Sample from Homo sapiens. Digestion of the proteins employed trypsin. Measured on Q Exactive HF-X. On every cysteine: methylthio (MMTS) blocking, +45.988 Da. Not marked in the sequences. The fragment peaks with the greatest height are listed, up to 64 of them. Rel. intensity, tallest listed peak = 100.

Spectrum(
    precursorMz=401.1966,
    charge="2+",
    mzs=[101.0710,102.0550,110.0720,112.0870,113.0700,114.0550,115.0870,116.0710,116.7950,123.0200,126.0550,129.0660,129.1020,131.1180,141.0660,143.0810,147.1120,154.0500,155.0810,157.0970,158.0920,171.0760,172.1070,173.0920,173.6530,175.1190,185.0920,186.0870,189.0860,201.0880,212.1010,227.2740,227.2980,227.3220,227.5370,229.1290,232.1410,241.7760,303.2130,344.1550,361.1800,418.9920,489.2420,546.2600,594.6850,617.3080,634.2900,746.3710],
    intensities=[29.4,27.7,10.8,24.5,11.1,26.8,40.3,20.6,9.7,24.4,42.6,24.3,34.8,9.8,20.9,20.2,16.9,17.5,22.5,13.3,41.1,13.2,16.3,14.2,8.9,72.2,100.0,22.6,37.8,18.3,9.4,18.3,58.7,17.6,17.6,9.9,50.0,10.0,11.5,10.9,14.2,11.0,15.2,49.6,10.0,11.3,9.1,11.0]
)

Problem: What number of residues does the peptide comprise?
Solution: It contains 9 residues.

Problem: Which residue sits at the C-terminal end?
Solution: R = arginine.

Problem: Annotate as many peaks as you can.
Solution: 175.12 = y_1 +R; 232.14 = y_2 +G; 361.18 = y_3 +E; 489.24 = y_5 +GA; 546.26 = y_6 +G; 114.06 = b_1 +(ac)-A; 185.09 = b_2 +A; 158.09 = y_1-NH3; 344.16 = y_3-NH3; 157.10 = a_2; 186.09 = int. AGG; 102.06 = imm E; 112.09 = imm R-NH3

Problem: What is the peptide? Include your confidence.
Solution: (ac)-AAAGGAEGR - near certain

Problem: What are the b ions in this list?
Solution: b1 and b2.